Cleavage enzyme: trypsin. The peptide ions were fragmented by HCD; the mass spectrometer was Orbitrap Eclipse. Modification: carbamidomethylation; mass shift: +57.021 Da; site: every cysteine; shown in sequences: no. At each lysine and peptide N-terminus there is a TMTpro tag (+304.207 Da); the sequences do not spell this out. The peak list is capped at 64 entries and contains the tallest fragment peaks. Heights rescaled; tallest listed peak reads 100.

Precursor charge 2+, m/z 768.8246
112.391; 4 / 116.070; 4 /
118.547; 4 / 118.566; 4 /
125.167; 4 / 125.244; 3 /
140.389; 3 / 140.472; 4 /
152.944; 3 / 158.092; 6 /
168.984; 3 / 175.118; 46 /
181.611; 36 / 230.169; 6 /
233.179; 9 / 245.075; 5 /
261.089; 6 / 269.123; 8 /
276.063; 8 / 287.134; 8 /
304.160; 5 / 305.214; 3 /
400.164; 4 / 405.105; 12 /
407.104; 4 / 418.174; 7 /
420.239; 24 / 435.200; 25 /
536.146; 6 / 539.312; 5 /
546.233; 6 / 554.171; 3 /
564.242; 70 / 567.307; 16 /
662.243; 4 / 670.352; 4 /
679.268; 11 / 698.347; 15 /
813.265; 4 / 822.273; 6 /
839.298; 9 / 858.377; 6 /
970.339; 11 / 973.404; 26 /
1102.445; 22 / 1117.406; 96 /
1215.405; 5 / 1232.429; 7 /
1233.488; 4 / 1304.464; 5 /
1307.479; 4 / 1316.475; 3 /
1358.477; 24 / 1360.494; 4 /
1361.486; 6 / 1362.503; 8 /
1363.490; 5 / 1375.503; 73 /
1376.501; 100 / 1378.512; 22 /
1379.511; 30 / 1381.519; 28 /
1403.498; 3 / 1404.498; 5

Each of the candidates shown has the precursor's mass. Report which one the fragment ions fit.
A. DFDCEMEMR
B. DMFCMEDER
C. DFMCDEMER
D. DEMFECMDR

Choose C, DFMCDEMER.

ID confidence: 0.99
Fragment ions: 175.118 [y1+] | 304.160 [y2+] | 435.200 [y3+] | 564.242 [y4+] | 679.268 [y5+] | 839.298 [y6+] | 970.339 [y7+] | 1117.406 [y8+] | 420.239 [b1+] | 567.307 [b2+] | 698.347 [b3+] | 858.377 [b4+] | 973.404 [b5+] | 1102.445 [b6+] | 1233.488 [b7+] | 158.092 [y1-NH3+] | 287.134 [y2-NH3+] | 418.174 [y3-NH3+] | 546.233 [y4-H2O+] | 662.243 [y5-NH3+] | 822.273 [y6-NH3+] | 539.312 [a2+] | 670.352 [a3+] | 245.075 [internal-DE] | 261.089 [internal-EM] | 276.063 [internal-CD] | 405.105 [internal-CDE] | 407.104 [internal-MCD] | 536.146 [internal-MCDE] | 554.171 [internal-FMCD] | 305.214 [whole tag]